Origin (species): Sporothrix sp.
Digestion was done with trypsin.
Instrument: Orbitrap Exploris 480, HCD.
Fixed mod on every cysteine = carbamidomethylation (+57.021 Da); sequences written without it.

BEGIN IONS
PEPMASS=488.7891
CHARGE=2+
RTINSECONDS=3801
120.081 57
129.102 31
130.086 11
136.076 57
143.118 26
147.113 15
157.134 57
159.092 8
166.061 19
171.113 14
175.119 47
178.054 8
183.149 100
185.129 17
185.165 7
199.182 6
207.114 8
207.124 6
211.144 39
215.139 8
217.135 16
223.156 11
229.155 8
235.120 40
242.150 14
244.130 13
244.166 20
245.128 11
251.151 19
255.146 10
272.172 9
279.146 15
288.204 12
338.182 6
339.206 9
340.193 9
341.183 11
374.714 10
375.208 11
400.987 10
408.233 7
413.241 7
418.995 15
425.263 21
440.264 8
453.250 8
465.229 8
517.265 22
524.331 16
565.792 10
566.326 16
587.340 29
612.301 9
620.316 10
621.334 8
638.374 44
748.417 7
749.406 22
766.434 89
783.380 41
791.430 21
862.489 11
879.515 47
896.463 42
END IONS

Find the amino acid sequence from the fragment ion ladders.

Precursor at m/z 488.7891 and 2+, hence neutral mass 975.564 Da.

The y ladder begins at 19.018 (water plus a proton) and is read from the C-terminus:
y1 175.119: +156.101 = R
y2 288.204: +113.085 = L/I
y3 425.263: +137.059 = H
y4 524.331: +99.068 = V
y5 638.374: +114.043 = N
y6 766.434: +128.060 = Q
y7 879.515: +113.081 = L/I
What is left from the last y ion to MH+: 97.06 = P

b fragments, read from the N-terminus, starting with one proton (1.007):
b2 211.144: +210.137 = possibly L/I + P
b3 339.206: +128.062 = Q
b4 453.250: +114.044 = N

The spectrum matches PLQNVHIR, whose calculated mass is 975.561 Da. The masses do not tell L from I, so that choice is not read from the ladders.

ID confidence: 0.99
Fragment matches:
175.119: y_1
288.204: y_2
425.263: y_3
524.331: y_4
638.374: y_5
766.434: y_6
879.515: y_7
440.264: y_7++
211.144: b_2
339.206: b_3
453.250: b_4
408.233: y_3-NH3
749.406: y_6-NH3
375.208: y_6-NH3++
862.489: y_7-NH3
183.149: a_2